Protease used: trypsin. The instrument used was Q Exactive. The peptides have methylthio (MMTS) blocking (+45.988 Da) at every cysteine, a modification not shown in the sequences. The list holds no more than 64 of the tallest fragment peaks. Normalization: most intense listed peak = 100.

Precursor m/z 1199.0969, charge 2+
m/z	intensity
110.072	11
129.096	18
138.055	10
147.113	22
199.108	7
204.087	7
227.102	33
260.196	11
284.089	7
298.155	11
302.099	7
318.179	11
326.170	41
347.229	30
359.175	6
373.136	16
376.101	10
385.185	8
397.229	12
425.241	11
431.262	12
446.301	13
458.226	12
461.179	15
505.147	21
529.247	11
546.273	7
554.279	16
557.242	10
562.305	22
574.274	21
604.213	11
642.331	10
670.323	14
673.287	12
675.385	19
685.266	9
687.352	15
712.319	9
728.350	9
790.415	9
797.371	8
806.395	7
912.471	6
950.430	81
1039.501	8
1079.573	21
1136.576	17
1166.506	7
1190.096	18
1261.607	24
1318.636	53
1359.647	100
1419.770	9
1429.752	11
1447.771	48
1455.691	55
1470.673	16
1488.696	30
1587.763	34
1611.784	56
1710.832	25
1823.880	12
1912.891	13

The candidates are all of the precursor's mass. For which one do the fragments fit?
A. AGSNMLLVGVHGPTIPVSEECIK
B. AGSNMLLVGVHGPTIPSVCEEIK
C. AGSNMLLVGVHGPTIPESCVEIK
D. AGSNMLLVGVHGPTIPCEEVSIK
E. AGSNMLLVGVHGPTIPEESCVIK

Option: D; peptide: AGSNMLLVGVHGPTIPCEEVSIK. A count of matched b and y ions gives 17 for A, 17 for B, 17 for C, 19 for D and 17 for E.

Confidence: 99%
Ion assignments: {"110.072": "immonium H", "147.113": "y1", "199.108": "int. PT", "260.196": "y2", "347.229": "y3", "359.175": "int. NML", "376.101": "int. PCE", "446.301": "y4", "461.179": "b5", "546.273": "a6", "557.242": "b6-NH3", "574.274": "b6", "604.213": "int. PCEEV", "670.323": "b7-NH3", "687.352": "b7", "728.350": "y13(2+)", "806.395": "y15(2+)", "912.471": "y17(2+)", "950.430": "y8", "1079.573": "b11", "1136.576": "b12", "1190.096": "precursor-H2O(2+)", "1261.607": "y11", "1318.636": "y12", "1419.770": "a15", "1429.752": "b15-H2O", "1447.771": "b15", "1455.691": "y13", "1611.784": "y15", "1710.832": "y16"}
Likely also present: IEGDAPEVVEPEDDLDIMLGNK/2 at m/z 1199.57, with y3 318.179, y4 431.262, y5 562.305, y6 675.385, y7 790.415, y12 1359.647, y14 1587.763